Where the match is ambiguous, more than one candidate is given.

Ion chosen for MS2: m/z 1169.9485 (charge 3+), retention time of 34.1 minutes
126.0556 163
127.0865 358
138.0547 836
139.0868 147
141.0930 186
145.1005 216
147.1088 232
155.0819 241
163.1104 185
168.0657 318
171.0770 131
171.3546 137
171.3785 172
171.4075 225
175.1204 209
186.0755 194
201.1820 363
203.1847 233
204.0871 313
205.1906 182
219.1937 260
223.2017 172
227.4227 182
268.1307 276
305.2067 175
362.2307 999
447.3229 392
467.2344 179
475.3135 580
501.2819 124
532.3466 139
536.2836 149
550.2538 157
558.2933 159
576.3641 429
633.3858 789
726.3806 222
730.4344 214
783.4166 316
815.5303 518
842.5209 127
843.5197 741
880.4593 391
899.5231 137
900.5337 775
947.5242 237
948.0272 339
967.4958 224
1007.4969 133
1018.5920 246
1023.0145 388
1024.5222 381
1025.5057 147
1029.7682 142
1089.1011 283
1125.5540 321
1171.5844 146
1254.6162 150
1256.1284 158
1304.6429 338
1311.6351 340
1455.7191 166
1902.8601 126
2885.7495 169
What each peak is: no ion series assigned
Peptide: no reliable match

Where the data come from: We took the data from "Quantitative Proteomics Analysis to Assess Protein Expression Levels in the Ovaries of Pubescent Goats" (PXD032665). Sample source (organism): Capra hircus. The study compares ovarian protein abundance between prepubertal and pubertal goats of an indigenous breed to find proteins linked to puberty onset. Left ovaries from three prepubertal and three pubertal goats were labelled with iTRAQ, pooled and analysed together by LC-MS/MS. Sample conditions: strain: Anhui white goat; material: ovary; itraq mix: prepubertal and pubertal ovaries. Peptides were generated by digestion with trypsin. Instrument of acquisition: Q Exactive HF.